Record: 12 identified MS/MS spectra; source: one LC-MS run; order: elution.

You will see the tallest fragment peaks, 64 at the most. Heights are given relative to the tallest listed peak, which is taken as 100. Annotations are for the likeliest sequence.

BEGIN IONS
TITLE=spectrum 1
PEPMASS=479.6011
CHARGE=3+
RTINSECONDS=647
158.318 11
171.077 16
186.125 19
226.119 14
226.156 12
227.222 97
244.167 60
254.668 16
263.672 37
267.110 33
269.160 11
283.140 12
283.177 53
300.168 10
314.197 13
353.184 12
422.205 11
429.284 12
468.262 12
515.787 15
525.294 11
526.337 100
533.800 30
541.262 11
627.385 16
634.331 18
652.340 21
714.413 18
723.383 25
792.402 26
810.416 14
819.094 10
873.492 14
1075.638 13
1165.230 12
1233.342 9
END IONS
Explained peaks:
- y2 +PK, 244.17
- y4 +GK, 429.28
- y5 +P, 526.34
- y5++, 263.67
- y6 +T, 627.39
- y6++, 314.20
- y7 +S, 714.41
- y11++, 533.80
- b5, 468.26
- b7 +PS, 652.34
- b8 +A, 723.38
- b9 +S, 810.42
- y2-H2O, 226.16
- b5-NH3++, 226.12
- b7-H2O, 634.33
- b9-H2O, 792.40
- internal-GK, 186.13
- internal-PGK, 283.18
- internal-GNK, 300.17
- internal-PPSA, 353.18
- internal-PPSAST, 541.26
Leading candidate: AGNKPPSASTPGKPK (prob. 0.99)
Modifications: none
Share of listed intensity explained: 65%
Bonds covered: 8 of 14
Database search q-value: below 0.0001

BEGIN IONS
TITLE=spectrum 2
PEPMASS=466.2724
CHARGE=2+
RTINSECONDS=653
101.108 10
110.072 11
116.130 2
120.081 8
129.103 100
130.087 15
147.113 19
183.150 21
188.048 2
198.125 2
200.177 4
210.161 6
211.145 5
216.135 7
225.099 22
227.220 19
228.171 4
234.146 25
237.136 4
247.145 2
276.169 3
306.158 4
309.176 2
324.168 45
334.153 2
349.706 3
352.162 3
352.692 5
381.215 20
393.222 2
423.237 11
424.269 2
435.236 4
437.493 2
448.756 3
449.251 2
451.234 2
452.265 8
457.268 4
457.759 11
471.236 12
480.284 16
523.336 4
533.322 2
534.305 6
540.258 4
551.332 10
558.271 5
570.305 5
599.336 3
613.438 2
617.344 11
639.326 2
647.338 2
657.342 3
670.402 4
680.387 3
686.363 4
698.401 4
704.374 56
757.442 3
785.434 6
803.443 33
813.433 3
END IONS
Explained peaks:
- y1 +K, 147.11
- y2 +S, 234.15
- y3 +F, 381.22
- y4 +V, 480.28
- y5 +H, 617.34
- y5++, 309.18
- y6 +S, 704.37
- y6++, 352.69
- y7 +V, 803.44
- b2 +KV, 228.17
- b4 +SH, 452.27
- b5 +V, 551.33
- b5++, 276.17
- b6 +F, 698.40
- b6++, 349.71
- b7 +S, 785.43
- b7++, 393.22
- y1-H2O, 129.10
- y1-NH3, 130.09
- y2-H2O, 216.14
- y5-H2O, 599.34
- y6-H2O, 686.36
- b2-H2O, 210.16
- b2-NH3, 211.15
- b4-NH3, 435.24
- b5-H2O, 533.32
- b5-NH3, 534.31
- b6-H2O, 680.39
- a1, 101.11
- a2, 200.18
- a4, 424.27
- a5, 523.34
- a6, 670.40
- a7, 757.44
- parent-H2O++, 457.27
- parent-NH3++, 457.76
- internal-SH, 225.10
- internal-HV, 237.14
- internal-VF, 247.15
- internal-VSH-H2O, 306.16
- internal-VSH, 324.17
- internal-VSHV, 423.24
- internal-SHVF, 471.24
- imm. H, 110.07
- imm. F, 120.08
Leading candidate: KVSHVFSK (prob. 0.99)
Modifications: none
Share of listed intensity explained: 86%
Bonds covered: 7 of 7
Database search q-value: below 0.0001

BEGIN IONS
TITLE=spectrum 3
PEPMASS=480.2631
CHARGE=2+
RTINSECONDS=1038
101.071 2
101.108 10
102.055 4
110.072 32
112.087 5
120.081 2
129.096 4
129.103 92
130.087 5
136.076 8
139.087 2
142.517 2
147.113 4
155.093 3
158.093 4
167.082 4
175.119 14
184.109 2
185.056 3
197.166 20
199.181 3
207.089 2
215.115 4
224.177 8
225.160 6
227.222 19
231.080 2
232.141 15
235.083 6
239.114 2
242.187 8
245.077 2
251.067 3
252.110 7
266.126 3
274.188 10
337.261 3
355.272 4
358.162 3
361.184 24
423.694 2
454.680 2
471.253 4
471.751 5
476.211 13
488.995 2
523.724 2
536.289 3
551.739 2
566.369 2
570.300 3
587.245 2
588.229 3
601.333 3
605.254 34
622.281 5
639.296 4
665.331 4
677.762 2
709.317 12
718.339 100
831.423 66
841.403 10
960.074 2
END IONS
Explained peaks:
- y1 +R, 175.12
- y2 +G, 232.14
- y3 +E, 361.18
- y4 +D, 476.21
- y5 +E, 605.25
- y6 +I, 718.34
- y7 +L, 831.42
- b2 +KL, 242.19
- b3 +I, 355.27
- y1-NH3, 158.09
- y2-NH3, 215.12
- y5-H2O, 587.25
- y5-NH3, 588.23
- b2-H2O, 224.18
- b2-NH3, 225.16
- b3-H2O, 337.26
- a1, 101.11
- parent-H2O++, 471.25
- parent-NH3++, 471.75
- internal-ED, 245.08
- internal-IED, 358.16
- imm. E, 102.06
- imm. R-NH3, 112.09
Leading candidate: KLIEDEGR (prob. 0.99)
Modifications: none
Share of listed intensity explained: 53%
Bonds covered: 7 of 7
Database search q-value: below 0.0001

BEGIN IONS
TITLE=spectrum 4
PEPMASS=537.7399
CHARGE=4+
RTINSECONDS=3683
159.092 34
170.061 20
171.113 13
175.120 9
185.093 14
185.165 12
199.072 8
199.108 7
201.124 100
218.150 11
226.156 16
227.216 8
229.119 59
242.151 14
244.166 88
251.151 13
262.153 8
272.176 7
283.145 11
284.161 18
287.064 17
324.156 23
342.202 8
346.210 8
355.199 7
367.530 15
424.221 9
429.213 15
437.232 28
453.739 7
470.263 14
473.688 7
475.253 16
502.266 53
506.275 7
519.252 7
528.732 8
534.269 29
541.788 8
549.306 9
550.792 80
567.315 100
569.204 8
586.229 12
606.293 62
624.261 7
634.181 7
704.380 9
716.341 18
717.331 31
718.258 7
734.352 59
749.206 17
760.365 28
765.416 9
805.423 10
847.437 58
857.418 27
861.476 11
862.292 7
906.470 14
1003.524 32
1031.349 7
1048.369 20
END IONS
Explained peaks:
- y2 +PK, 244.17
- y4 +PE, 470.26
- y5 +P, 567.32
- y5++, 284.16
- y6 +H, 704.38
- y7 +T, 805.42
- y8 +T, 906.47
- y8++, 453.74
- y9 +P, 1003.52
- y9++, 502.27
- y10++ +P, 550.79
- y10+++, 367.53
- y13++ +TDD, 716.34
- b3 +WLH, 437.23
- b4 +C[+45.9877], 586.23
- b8, 1048.37
- y2-H2O, 226.16
- y3-H2O, 355.20
- y5-H2O, 549.31
- y10-H2O++, 541.79
- a2, 272.18
- internal-PT-CO, 171.11
- internal-PT, 199.11
- internal-LH, 251.15
- internal-HC[+45.9877], 287.06
- internal-PPE, 324.16
- internal-PPTTH, 534.27
- imm. W, 159.09
Leading candidate: WLHC[+45.9877]MTDDPPTTHPPEPK (prob. 0.90)

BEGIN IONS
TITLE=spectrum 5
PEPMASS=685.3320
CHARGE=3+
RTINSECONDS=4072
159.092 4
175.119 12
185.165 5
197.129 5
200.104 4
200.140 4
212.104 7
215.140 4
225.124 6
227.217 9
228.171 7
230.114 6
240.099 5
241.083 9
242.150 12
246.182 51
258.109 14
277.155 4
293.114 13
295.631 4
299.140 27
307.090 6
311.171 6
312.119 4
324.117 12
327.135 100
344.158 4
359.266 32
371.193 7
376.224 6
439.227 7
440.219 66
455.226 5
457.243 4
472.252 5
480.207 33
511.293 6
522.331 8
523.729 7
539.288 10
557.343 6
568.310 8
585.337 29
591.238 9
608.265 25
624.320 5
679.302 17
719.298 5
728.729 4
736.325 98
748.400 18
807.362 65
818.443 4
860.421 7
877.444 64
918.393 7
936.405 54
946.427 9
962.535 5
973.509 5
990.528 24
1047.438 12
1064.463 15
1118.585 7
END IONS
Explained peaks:
- y1 +R, 175.12
- y2 +C[+45.9877], 324.12
- y4 +GV, 480.21
- y5 +Q, 608.27
- y6 +A, 679.30
- y7 +G, 736.33
- y8 +A, 807.36
- y9 +E, 936.41
- y10 +Q, 1064.46
- b4, 472.25
- b5 +I, 585.34
- b6 +Y, 748.40
- b7 +E, 877.44
- b7++, 439.23
- b8 +L, 990.53
- b9 +Q, 1118.59
- b10++ +E, 624.32
- y2-NH3, 307.09
- y5-NH3, 591.24
- y7-NH3, 719.30
- y9-H2O, 918.39
- y10-NH3, 1047.44
- y10-H2O++, 523.73
- b4-NH3, 455.23
- b5-NH3, 568.31
- b7-NH3, 860.42
- b8-NH3, 973.51
- a5, 557.34
- a8, 962.54
- internal-AQ, 200.10
- internal-TQ-H2O, 212.10
- internal-TQ, 230.11
- internal-QE-H2O, 240.10
- internal-LQ, 242.15
- internal-QE, 258.11
- internal-IY, 277.16
- internal-YE, 293.11
- internal-TQN, 344.16
- internal-ELQ, 371.19
- internal-TQNI, 457.24
Leading candidate: KTQNIYELQEAGAQGVC[+45.9877]R (prob. 0.90)

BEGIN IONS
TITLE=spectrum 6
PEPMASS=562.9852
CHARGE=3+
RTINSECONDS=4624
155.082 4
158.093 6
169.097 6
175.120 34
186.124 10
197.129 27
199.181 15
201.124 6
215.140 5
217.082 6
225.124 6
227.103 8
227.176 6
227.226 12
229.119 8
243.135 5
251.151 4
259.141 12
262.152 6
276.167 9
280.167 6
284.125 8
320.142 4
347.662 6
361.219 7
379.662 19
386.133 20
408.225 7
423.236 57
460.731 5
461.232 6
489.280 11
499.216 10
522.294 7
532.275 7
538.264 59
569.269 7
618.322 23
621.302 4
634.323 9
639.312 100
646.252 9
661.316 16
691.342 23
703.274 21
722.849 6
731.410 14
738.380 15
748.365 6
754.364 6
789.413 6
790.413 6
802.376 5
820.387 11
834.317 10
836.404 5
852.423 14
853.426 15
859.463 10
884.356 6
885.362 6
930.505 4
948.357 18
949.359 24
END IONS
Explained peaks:
- y1 +R, 175.12
- y2 +S, 262.15
- y3 +V, 361.22
- y4 +Q, 489.28
- y5 +E, 618.32
- y6 +I, 731.41
- y7 +Q, 859.46
- y8 +A, 930.51
- b2 +LI, 227.18
- y1-NH3, 158.09
- a2, 199.18
Leading candidate: LIGLTGTTAQIEQVSR (prob. 0.99)
Modifications: none
Share of listed intensity explained: 16%
Bonds covered: 9 of 15
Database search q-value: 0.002

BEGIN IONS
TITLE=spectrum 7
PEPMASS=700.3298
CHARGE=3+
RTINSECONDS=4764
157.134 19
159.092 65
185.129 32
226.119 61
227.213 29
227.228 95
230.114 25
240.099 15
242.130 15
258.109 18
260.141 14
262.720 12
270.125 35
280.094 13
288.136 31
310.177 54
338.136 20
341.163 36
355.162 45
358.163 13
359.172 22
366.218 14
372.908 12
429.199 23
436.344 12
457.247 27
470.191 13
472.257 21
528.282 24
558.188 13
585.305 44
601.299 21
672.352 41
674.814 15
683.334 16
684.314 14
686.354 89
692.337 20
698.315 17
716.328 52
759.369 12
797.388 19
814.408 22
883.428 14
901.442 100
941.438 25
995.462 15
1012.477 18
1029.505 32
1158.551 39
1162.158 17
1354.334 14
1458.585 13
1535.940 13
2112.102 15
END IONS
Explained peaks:
- y2 +YK, 310.18
- y3 +F, 457.25
- y4 +A, 528.28
- y5 +G, 585.31
- y6 +T, 686.35
- y7 +Q, 814.41
- y8 +S, 901.44
- y9 +Q, 1029.51
- y10 +E, 1158.55
- y12++ +PQ, 692.34
- b2 +WT, 288.14
- b3 +A, 359.17
- b4 +L, 472.26
- b5 +E, 601.30
- b6 +D, 716.33
- b8 +PQ, 941.44
- y7-NH3, 797.39
- y8-H2O, 883.43
- y9-NH3, 1012.48
- y12-H2O++, 683.33
- b2-H2O, 270.13
- b3-H2O, 341.16
- b6-H2O, 698.32
- a2, 260.14
- internal-AL-CO, 157.13
- internal-AL, 185.13
- internal-PQ, 226.12
- internal-QT, 230.11
- internal-QE-H2O, 240.10
- internal-QE, 258.11
- internal-PQE, 355.16
- internal-LED, 358.16
- internal-ALED, 429.20
- internal-EDPQ, 470.19
- imm. W, 159.09
Leading candidate: WTALEDPQEQSQTGAFYK (prob. 0.99)
Modifications: none
Share of listed intensity explained: 73%
Bonds covered: 14 of 17
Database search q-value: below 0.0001

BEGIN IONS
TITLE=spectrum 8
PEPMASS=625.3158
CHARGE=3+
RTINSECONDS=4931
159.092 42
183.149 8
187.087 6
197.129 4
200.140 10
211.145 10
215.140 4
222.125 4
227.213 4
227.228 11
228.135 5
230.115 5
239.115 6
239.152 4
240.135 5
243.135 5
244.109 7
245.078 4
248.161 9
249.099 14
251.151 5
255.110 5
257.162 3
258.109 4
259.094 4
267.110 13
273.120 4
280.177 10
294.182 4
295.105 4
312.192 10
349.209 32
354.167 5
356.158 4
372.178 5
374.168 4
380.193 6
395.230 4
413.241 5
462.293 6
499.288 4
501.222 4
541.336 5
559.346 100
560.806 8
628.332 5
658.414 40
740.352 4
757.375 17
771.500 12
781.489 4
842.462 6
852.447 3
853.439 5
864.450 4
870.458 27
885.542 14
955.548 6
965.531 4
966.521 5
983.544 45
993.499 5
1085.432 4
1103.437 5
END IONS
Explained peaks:
- y2 +TK, 248.16
- y3 +T, 349.21
- y4 +I, 462.29
- y5 +P, 559.35
- y5++, 280.18
- y6 +V, 658.41
- y7 +I, 771.50
- y8 +N, 885.54
- b3 +GSQ, 273.12
- b4 +T, 374.17
- b10, 1103.44
- y5-H2O, 541.34
- b3-H2O, 255.11
- b4-H2O, 356.16
- b10-H2O, 1085.43
- internal-PI-CO, 183.15
- internal-VP, 197.13
- internal-NI-CO, 200.14
- internal-PI, 211.15
- internal-IT, 215.14
- internal-NI, 228.14
- internal-QT, 230.12
- internal-GW, 244.11
- internal-DE, 245.08
- internal-PIT-H2O, 294.18
- internal-PIT, 312.19
- internal-PITT, 413.24
- imm. W, 159.09
Leading candidate: GSQTQDEGWNIVPITTK (prob. 0.99)
Modifications: none
Share of listed intensity explained: 58%
Bonds covered: 9 of 16
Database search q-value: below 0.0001

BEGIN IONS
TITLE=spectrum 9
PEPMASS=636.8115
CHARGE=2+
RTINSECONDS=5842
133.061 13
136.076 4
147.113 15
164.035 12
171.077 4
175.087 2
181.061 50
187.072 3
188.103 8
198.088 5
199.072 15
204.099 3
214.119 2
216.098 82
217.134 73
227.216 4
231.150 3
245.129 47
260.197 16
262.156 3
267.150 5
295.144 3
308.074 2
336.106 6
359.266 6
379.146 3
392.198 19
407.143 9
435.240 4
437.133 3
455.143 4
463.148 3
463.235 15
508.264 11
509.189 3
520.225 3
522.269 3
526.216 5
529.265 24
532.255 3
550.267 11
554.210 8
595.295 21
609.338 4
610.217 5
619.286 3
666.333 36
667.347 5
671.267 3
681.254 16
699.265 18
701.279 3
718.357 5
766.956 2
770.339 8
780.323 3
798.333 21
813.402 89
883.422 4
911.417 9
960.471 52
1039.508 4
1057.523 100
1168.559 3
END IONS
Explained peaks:
- y1 +K, 147.11
- y2 +L, 260.20
- y3 +V, 359.27
- y4 +C[+45.9877], 508.26
- y5 +S, 595.30
- y6 +A, 666.33
- y7 +F, 813.40
- y8 +F, 960.47
- y9 +P, 1057.52
- y9++, 529.27
- b2 +SQ, 216.10
- y9-H2O, 1039.51
- y10-NH3, 1168.56
- b2-H2O, 198.09
- b2-NH3, 199.07
- b3-H2O, 295.14
- a2, 188.10
- internal-PF-CO, 217.13
- internal-PF, 245.13
- internal-ASC[+45.9877], 308.07
- internal-SC[+45.9877]V, 336.11
- internal-PFF, 392.20
- internal-ASC[+45.9877]V, 407.14
- internal-FASC[+45.9877], 455.14
- internal-PFFA, 463.24
- internal-PFFAS, 550.27
- internal-PFFASC[+45.9877], 699.27
Leading candidate: SQPFFASC[+45.9877]VLK (prob. 0.90)

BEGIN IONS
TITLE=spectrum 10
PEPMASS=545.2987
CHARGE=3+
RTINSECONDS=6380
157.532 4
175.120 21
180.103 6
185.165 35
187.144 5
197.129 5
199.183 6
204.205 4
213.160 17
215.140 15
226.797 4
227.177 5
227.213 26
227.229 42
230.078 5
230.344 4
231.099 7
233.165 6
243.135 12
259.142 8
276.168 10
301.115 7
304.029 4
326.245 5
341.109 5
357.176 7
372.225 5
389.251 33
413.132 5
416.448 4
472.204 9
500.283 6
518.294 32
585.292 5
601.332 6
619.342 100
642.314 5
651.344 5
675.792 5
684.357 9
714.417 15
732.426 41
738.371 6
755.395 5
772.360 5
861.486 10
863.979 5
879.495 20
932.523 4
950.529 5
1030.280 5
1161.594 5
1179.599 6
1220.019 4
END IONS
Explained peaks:
- y1 +R, 175.12
- y2 +T, 276.17
- y3 +L, 389.25
- y4 +E, 518.29
- y5 +T, 619.34
- y6 +L, 732.43
- y7 +F, 879.50
- y8 +A, 950.53
- y10 +ND, 1179.60
- b2 +VL, 213.16
- b3 +L, 326.25
- b6 +END, 684.36
- b7 +A, 755.40
- y2-NH3, 259.14
- y3-NH3, 372.23
- y4-H2O, 500.28
- y5-H2O, 601.33
- y6-H2O, 714.42
- y7-H2O, 861.49
- y8-H2O, 932.52
- y10-H2O, 1161.59
- b7-NH3, 738.37
- a2, 185.17
- internal-LT-CO, 187.14
- internal-LT-H2O, 197.13
- internal-LL-CO, 199.18
- internal-LT, 215.14
- internal-LL, 227.18
- internal-ND, 230.08
- internal-TE, 231.10
- internal-LE, 243.14
- internal-NDA, 301.12
- internal-LEN, 357.18
- internal-LEND, 472.20
Leading candidate: VLLENDAFLTELTR (prob. 0.99)
Modifications: none
Share of listed intensity explained: 76%
Bonds covered: 11 of 13
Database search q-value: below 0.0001

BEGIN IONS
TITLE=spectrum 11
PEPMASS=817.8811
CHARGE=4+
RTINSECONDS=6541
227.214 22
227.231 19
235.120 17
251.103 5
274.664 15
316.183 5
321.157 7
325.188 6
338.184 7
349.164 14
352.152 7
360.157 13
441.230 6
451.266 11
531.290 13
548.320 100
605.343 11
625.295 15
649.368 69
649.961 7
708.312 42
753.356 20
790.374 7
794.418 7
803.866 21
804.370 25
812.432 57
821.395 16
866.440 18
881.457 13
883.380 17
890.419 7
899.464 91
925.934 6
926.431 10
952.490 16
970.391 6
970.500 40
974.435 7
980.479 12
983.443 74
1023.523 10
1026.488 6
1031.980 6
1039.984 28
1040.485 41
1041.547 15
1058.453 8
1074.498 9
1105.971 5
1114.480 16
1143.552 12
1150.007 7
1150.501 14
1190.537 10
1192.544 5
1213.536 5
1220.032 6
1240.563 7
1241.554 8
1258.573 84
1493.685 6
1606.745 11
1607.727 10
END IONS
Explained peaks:
- y2 +YR, 338.18
- y3 +L, 451.27
- y4 +P, 548.32
- y4++, 274.66
- y5 +T, 649.37
- y5++, 325.19
- y6 +Y, 812.43
- y7 +S, 899.46
- y8 +A, 970.50
- y9 +A, 1041.55
- y10 +C[+45.9877], 1190.54
- b6, 625.30
- b7 +Q, 753.36
- b8 +L, 866.44
- b9 +N, 980.48
- b10 +Y, 1143.55
- b11 +D, 1258.57
- b14++ +PHN, 803.87
- b16++ +PF, 925.93
- b17++ +D, 983.44
- b18++ +I, 1039.98
- b19++ +C[+45.9877], 1114.48
- b20++ +A, 1150.01
- y2-NH3, 321.16
- y4-NH3, 531.29
- y5-H2O++, 316.18
- y6-H2O, 794.42
- y7-H2O, 881.46
- y7-H2O++, 441.23
- y8-H2O, 952.49
- y9-H2O, 1023.52
- b11-H2O, 1240.56
- b11-NH3, 1241.55
- b17-H2O++, 974.44
- b19-NH3++, 1105.97
- b22-H2O++, 1220.03
- internal-PH, 235.12
- internal-SY, 251.10
- internal-PHN, 349.16
- internal-SYT, 352.15
- internal-PFD, 360.16
- internal-PHNPFD, 708.31
- b14++ isotope, 804.37
- b16++ isotope, 926.43
- b18++ isotope, 1040.49
- b20++ isotope, 1150.50
Leading candidate: SLTDAHQLNYDPHNPFDIC[+45.9877]AASYTPLYR (prob. 0.90)

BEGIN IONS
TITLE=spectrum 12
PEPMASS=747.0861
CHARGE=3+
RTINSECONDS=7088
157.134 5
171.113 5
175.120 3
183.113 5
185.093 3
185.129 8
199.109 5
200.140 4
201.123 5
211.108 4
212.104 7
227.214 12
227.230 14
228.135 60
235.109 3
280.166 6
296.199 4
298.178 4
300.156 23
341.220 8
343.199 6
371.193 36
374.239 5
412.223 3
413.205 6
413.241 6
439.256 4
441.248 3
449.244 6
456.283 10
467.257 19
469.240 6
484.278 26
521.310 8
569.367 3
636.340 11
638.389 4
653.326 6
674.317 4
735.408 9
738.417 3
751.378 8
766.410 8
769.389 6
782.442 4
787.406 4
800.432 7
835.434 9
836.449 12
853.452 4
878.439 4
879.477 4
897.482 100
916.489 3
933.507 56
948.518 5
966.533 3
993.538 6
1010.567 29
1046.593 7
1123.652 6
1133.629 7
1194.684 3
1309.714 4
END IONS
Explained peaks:
- y3 +NLK, 374.24
- y4 +F, 521.31
- y5 +D, 636.34
- y6 +V, 735.41
- y7 +T, 836.45
- y8 +P, 933.51
- y8++, 467.26
- y9 +L, 1046.59
- y10 +S, 1133.63
- b2 +IN, 228.14
- b3 +I, 341.22
- b6 +PSI, 638.39
- b8 +SG, 782.44
- b10 +PN, 993.54
- y8-NH3, 916.49
- b2-NH3, 211.11
- a2, 200.14
- internal-IPS-H2O, 280.17
- internal-IPS, 298.18
- internal-NIPS, 412.22
- internal-PTVD, 413.21
- internal-PTVDFN, 674.32
Leading candidate: INIPSISGPNISLPTVDFNLK (prob. 0.99)
Modifications: none
Share of listed intensity explained: 37%
Bonds covered: 13 of 20
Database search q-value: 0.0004

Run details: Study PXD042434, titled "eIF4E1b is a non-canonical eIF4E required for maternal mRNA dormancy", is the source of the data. The sample is from Danio rerio. Anti-GFP agarose immunoprecipitation from oocyte or embryo lysates, on-bead tryptic digestion; nanoLC (PepMap C18, 120 min gradient) on Orbitrap Exploris 480 or Orbitrap Eclipse with FAIMS, data-dependent acquisition. The sample was digested using trypsin. Which fragmentation method? HCD.